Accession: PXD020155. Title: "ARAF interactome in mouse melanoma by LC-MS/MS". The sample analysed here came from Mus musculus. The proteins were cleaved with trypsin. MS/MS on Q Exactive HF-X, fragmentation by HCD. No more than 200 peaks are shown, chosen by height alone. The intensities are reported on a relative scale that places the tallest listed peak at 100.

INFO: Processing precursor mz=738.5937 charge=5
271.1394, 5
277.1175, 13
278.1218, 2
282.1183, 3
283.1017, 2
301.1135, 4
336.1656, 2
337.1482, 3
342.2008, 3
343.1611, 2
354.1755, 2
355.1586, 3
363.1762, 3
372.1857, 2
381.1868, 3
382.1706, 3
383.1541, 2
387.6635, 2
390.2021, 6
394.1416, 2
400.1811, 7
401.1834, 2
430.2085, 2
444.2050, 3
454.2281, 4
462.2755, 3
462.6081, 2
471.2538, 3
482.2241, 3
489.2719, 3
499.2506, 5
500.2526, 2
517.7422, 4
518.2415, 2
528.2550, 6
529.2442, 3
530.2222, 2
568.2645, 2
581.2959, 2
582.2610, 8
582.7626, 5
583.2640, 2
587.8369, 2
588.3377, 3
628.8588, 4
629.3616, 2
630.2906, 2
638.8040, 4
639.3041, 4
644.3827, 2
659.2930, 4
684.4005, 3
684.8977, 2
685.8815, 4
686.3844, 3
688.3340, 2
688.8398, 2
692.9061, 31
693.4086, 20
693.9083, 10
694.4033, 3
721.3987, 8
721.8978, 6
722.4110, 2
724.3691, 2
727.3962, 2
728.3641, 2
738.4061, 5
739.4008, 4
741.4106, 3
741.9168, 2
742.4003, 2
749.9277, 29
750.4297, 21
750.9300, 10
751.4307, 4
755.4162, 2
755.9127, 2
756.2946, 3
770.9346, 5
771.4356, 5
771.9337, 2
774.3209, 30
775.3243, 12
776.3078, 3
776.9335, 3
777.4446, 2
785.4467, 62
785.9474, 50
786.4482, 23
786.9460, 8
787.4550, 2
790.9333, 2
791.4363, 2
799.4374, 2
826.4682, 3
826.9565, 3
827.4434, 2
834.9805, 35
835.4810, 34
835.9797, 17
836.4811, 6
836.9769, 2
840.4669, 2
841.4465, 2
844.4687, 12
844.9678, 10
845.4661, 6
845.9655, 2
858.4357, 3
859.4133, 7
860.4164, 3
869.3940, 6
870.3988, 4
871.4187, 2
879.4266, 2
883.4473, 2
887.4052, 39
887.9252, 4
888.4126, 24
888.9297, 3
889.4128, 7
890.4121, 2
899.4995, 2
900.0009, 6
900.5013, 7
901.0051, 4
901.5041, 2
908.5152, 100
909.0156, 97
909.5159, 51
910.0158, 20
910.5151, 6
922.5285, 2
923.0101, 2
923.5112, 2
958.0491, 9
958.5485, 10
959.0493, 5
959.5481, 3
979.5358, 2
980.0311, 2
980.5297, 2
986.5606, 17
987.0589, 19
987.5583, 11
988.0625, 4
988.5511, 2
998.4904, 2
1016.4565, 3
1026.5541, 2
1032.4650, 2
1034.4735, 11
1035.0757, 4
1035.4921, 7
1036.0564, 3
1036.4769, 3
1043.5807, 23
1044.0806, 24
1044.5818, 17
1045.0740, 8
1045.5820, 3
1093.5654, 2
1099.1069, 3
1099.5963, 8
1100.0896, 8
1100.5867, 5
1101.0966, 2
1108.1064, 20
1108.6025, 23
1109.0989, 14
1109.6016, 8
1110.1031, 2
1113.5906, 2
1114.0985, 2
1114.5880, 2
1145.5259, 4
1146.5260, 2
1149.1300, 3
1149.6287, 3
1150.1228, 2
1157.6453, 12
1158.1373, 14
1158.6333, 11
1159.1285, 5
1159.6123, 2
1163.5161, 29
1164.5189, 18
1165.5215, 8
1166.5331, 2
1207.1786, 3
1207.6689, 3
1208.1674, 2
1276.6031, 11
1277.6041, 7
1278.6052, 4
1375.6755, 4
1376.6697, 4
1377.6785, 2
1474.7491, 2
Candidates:
1. GHSVFMDIFELVVENGVFVANPLQERTILMRK [near certain]
PTMs: none | Formula: C167H266N44O46S2 | Share of listed intensity explained: 84% | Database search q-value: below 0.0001 | Protein: HECT domain E3 ubiquitin protein ligase 4 (Hectd4, E9Q2E4) | Residues: 437-468 | Protein's organism: Mus musculus | Neutral mass: 3687.932 Da
Identified fragments: 271.1394 NGV internal, 277.1175 FE internal, 278.1218 FE internal isotope, 282.1183 b3, 283.1017 ENG-H2O internal, 301.1135 ENG internal, 342.2008 ELV internal, 343.1611 VEN internal, 363.1762 b4-H2O, 381.1868 b4, 387.6635 b7^2+, 390.2021 IFE internal, 394.1416 FMD internal, 400.1811 VENG internal, 401.1834 VENG internal isotope, 444.2050 b8^2+, 462.2755 y11^3+, 462.6081 y11^3+ isotope, 489.2719 FELV internal, 517.7422 b9^2+, 518.2415 b9^2+ isotope, 528.2550 b5, 582.2610 b10^2+, 582.7626 b10^2+ isotope, 583.2640 b10^2+ 2nd isotope, 587.8369 y9^2+, 588.3377 y9^2+ isotope, 638.8040 b11^2+, 639.3041 b11^2+ isotope, 644.3827 y10^2+, 659.2930 b6, 684.4005 y11-NH3^2+, 684.8977 y11-NH3^2+ isotope, 688.3340 b12^2+, 688.8398 b12^2+ isotope, 692.9061 y11^2+, 693.4086 y11^2+ isotope, 693.9083 y11^2+ 2nd isotope, 741.4106 y12-NH3^2+, 741.9168 y12-NH3^2+ isotope, 749.9277 y12^2+, 750.4297 y12^2+ isotope, 750.9300 y12^2+ 2nd isotope, 751.4307 y12^2+ 3rd isotope, 774.3209 b7, 775.3243 b7 isotope, 776.9335 y13-NH3^2+, 785.4467 y13^2+, 785.9474 y13^2+ isotope, 786.4482 y13^2+ 2nd isotope, 786.9460 y13^2+ 3rd isotope, 826.4682 y14-NH3^2+, 834.9805 y14^2+, 835.4810 y14^2+ isotope, 835.9797 y14^2+ 2nd isotope, 836.4811 y14^2+ 3rd isotope, 859.4133 b15^2+, 869.3940 b8-H2O, 870.3988 b8-H2O isotope, 887.4052 b8, 887.9252 b16^2+, 888.4126 b8 isotope, 889.4128 b8 2nd isotope, 890.4121 b8 3rd isotope, 900.0009 y15-NH3^2+, 900.5013 y15-NH3^2+ isotope, 901.0051 y15-NH3^2+ 2nd isotope, 901.5041 y15-NH3^2+ 3rd isotope, 908.5152 y15^2+, 909.0156 y15^2+ isotope, 909.5159 y15^2+ 2nd isotope, 910.0158 y15^2+ 3rd isotope, 958.0491 y16^2+, 958.5485 y16^2+ isotope, 959.0493 y16^2+ 2nd isotope, 959.5481 y16^2+ 3rd isotope, 986.5606 y17^2+, 987.0589 y17^2+ isotope, 987.5583 y17^2+ 2nd isotope, 988.0625 y17^2+ 3rd isotope, 1016.4565 b9-H2O, 1034.4735 b9, 1035.0757 y18-NH3^2+, 1043.5807 y18^2+, 1044.0806 y18^2+ isotope, 1044.5818 y18^2+ 2nd isotope, 1099.1069 y19-H2O^2+, 1099.5963 y19-NH3^2+, 1100.0896 y19-NH3^2+ isotope, 1100.5867 y19-NH3^2+ 2nd isotope, 1101.0966 y19-NH3^2+ 3rd isotope, 1108.1064 y19^2+, 1108.6025 y19^2+ isotope, 1109.0989 y19^2+ 2nd isotope, 1109.6016 y19^2+ 3rd isotope, 1149.1300 y20-NH3^2+, 1149.6287 y20-NH3^2+ isotope, 1150.1228 y20-NH3^2+ 2nd isotope, 1157.6453 y20^2+, 1158.1373 y20^2+ isotope, 1158.6333 y20^2+ 2nd isotope, 1159.1285 y20^2+ 3rd isotope, 1163.5161 b10, 1164.5189 b10 isotope, 1165.5215 b10 2nd isotope, 1166.5331 b10 3rd isotope, 1207.1786 y21^2+, 1276.6031 b11, 1277.6041 b11 isotope, 1278.6052 b11 2nd isotope, 1375.6755 b12, 1376.6697 b12 isotope, 1377.6785 b12 2nd isotope, 1474.7491 b13